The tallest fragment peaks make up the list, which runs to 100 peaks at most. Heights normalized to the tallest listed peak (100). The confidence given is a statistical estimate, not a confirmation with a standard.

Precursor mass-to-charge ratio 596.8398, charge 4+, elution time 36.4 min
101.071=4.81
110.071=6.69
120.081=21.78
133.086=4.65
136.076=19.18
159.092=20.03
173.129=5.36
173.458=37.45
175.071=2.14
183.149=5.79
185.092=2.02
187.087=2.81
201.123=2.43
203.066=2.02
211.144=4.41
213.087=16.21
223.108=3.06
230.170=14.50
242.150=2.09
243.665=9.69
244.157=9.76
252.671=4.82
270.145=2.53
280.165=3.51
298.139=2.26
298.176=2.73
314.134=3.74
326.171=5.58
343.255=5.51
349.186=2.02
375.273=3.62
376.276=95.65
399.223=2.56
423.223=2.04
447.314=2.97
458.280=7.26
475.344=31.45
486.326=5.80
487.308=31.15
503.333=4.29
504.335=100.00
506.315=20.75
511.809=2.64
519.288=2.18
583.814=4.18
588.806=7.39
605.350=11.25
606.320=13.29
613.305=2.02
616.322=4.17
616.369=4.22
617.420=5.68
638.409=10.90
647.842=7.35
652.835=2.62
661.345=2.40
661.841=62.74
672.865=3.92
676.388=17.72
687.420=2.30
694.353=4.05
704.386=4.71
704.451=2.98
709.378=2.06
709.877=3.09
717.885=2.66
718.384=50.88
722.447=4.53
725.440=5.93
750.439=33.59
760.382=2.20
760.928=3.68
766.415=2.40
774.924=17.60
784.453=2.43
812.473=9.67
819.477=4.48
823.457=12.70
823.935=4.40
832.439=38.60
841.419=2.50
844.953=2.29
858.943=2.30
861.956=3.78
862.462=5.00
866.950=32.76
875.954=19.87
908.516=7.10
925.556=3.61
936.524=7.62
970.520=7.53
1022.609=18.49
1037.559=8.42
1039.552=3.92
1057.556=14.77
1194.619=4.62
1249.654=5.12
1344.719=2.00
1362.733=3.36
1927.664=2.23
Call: [TMT6plex]-IYPFWTPDIPLSSYVK[TMT6plex]
Confidence: 0.99
Lower-ranked matches: -
Modified residues: a TMT 6/10/11-plex tag on the N-terminus and a TMT 6/10/11-plex tag on K16
Formula: C112[13C]8H176N20[15N]2O28
Theoretical neutral mass: 2383.3234 Da
Error: +2.8 ppm
Backbone bonds with an ion: 13 of 15
Assignments: y1 at 376.276, y2 at 475.344, y3 at 638.409, y4 at 725.440, y5 at 812.473, y6 at 925.556, y7 at 1022.609, y7(2+) at 511.809, b1 at 343.255, b2 at 506.315, b4 at 750.439, b5 at 936.524, b6 at 1037.559, b8 at 1249.654, b9 at 1362.733, b9-18 at 1344.719, a4 at 722.447, internal PLS-18 at 280.165, internal PLS at 298.176, internal TPD at 314.134, internal PDI at 326.171, internal PDIP at 423.223, imm(F) at 120.081, imm(Y) at 136.076, imm(W) at 159.092, whole tag at 230.170

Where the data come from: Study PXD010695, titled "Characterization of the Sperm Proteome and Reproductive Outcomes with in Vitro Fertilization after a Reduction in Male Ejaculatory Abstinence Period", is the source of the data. Derived from Homo sapiens. Conditions of this sample: material: sperm from semen; clinical group: normal. The digest was prepared with trypsin. The peptide ions were fragmented by HCD; the mass spectrometer was Orbitrap Fusion.